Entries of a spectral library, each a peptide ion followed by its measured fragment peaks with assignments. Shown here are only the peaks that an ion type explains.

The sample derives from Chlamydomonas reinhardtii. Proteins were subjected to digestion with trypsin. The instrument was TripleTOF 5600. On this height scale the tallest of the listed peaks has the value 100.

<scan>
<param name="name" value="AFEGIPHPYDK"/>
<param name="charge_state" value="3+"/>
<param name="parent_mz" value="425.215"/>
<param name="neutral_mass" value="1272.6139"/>
<ions>
<peak mz="191.115" I="90" ion="a2"/>
<peak mz="219.110" I="10" ion="b2"/>
<peak mz="262.139" I="20" ion="y2"/>
<peak mz="330.161" I="10" ion="y5^2"/>
<peak mz="378.689" I="20" ion="y6^2"/>
<peak mz="401.536" I="10" ion="y10^3"/>
<peak mz="463.747" I="20" ion="y8^2"/>
<peak mz="504.253" I="10" ion="y4-H2O"/>
<peak mz="519.259" I="30" ion="y9-H2O^2"/>
<peak mz="522.266" I="100" ion="y4"/>
<peak mz="528.260" I="50" ion="y9^2"/>
<peak mz="601.807" I="20" ion="y10^2"/>
<peak mz="756.372" I="40" ion="y6"/>
<peak mz="926.482" I="20" ion="y8"/>
</ions>
</scan>
ID confidence: 99%

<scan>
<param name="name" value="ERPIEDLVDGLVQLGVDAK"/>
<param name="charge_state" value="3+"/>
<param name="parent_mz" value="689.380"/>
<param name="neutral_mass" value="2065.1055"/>
<ions>
<peak mz="218.148" I="75" ion="y2"/>
<peak mz="269.119" I="50" ion="b2-NH3"/>
<peak mz="272.123" I="75" ion="int VDG"/>
<peak mz="286.139" I="25" ion="int DGL"/>
<peak mz="286.151" I="50" ion="b2"/>
<peak mz="333.176" I="50" ion="y3"/>
<peak mz="432.239" I="25" ion="y4"/>
<peak mz="489.269" I="75" ion="y5"/>
<peak mz="602.352" I="100" ion="y6"/>
<peak mz="713.377" I="75" ion="y7-NH3"/>
<peak mz="730.413" I="50" ion="y7"/>
<peak mz="740.356" I="100" ion="b6"/>
<peak mz="829.476" I="50" ion="y8"/>
<peak mz="853.442" I="100" ion="b7"/>
<peak mz="1114.603" I="50" ion="y11"/>
<peak mz="1124.560" I="75" ion="b10"/>
<peak mz="1237.630" I="50" ion="b11"/>
</ions>
</scan>
ID confidence: 99%

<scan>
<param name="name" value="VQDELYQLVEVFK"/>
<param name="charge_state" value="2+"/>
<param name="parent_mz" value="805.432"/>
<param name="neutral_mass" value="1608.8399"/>
<ions>
<peak mz="211.107" I="25" ion="b2-NH3"/>
<peak mz="228.138" I="50" ion="b2"/>
<peak mz="294.177" I="25" ion="y2"/>
<peak mz="343.159" I="25" ion="b3"/>
<peak mz="358.167" I="50" ion="int DEL"/>
<peak mz="393.257" I="25" ion="y3"/>
<peak mz="522.290" I="25" ion="y4"/>
<peak mz="621.375" I="25" ion="y5"/>
<peak mz="862.518" I="50" ion="y7"/>
<peak mz="1025.561" I="50" ion="y8"/>
<peak mz="1138.689" I="50" ion="y9"/>
<peak mz="1267.717" I="50" ion="y10"/>
<peak mz="1382.739" I="100" ion="y11"/>
</ions>
</scan>
ID confidence: 99%